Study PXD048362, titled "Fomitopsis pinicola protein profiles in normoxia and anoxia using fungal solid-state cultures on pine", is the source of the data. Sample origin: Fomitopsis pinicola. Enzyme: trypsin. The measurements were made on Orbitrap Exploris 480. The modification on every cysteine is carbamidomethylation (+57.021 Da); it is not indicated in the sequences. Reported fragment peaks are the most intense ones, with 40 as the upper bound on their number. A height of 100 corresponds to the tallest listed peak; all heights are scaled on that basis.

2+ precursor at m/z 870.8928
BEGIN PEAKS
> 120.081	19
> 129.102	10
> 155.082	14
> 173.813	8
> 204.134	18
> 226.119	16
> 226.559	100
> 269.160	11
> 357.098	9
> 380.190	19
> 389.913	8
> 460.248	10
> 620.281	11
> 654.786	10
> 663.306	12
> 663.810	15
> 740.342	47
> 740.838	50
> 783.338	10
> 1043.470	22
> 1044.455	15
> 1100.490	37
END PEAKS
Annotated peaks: 740.838 is y15++ iso1, 740.342 is y15++, 1100.490 is y11, 1043.470 is y10, 380.190 is PGPQ internal, 120.081 is imm(F), 204.134 is y2, 226.119 is PQ internal, 663.810 is y13++ iso1, 155.082 is PG internal, 663.306 is y13++, 620.281 is y7, 129.102 is y1-H2O, 783.338 is y8, 654.786 is y13-NH3++, 460.248 is y6
Top candidate: GGFPGPQGPYYCGAGAGK
Certainty: 0.90
Formula: C78H109N21O23S; Monoisotopic mass: 1739.7726 Da; Cleavages seen: 8 of 17; Measured neutral mass: 1739.771 Da